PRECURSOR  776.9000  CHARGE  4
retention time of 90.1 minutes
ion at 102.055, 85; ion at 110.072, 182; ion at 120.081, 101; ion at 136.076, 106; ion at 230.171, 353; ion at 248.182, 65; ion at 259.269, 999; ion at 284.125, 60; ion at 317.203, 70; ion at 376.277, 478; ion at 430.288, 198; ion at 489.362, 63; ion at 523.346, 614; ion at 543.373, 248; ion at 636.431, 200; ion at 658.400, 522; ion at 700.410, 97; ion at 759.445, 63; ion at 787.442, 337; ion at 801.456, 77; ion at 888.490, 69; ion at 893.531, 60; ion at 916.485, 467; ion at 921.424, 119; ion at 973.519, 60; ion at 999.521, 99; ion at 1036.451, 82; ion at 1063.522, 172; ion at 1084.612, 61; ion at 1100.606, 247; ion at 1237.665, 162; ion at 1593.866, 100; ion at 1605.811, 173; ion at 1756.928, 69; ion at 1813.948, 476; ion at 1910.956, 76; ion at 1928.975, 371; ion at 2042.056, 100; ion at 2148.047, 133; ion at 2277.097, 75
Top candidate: [+229.1629]-SLIDEEM[+15.9949]IDGYGRPFQDEQIFK[+229.1629]
How sure: high
Not ruled out: nothing close
Mods: a TMT 6/10/11-plex tag on the N-terminus, oxidation on M7 and a TMT 6/10/11-plex tag on K22
Formula: C133[13C]8H216N30[15N]2O44S
Calculated mass: 3103.5578 Da
Precursor mass error: +4.2 ppm
Intensity explained: 70%
Bonds covered: 15 of 21
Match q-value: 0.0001
From protein: Uncharacterized hydrolase YugF (yugF, O05235)
Taxon: Bacillus subtilis
Neutral mass: 3103.571 Da
Stretches of unproven order: G12-D17, E18-Q19
Interpreted peaks: imm E at 102.06 | imm F at 120.08 | imm Y at 136.08 | whole tag at 230.17 | b1 at 317.20 | y1 at 376.28 | b2 at 430.29 | y2 at 523.35 | b3 at 543.37 | y3 at 636.43 | b4 at 658.40 | a5 at 759.45 | b5 at 787.44 | a6 at 888.49 | y5 at 893.53 | b6 at 916.49 | b7-CH4SO at 999.52 | b7 at 1063.52 | y11 at 1593.87 | y12 at 1756.93 | y13 at 1813.95 | y14-H2O at 1910.96 | y14 at 1928.98 | y15 at 2042.06 | b17-CH4SO at 2148.05 | b18-CH4SO at 2277.10

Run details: Source species: Bacillus subtilis PY79. Sample details: strain: PY79; material: mature spores; extract: high pH reversed-phase peptide fraction; fraction: 3. Digestion protease: trypsin. Note that the instrument was Orbitrap Fusion.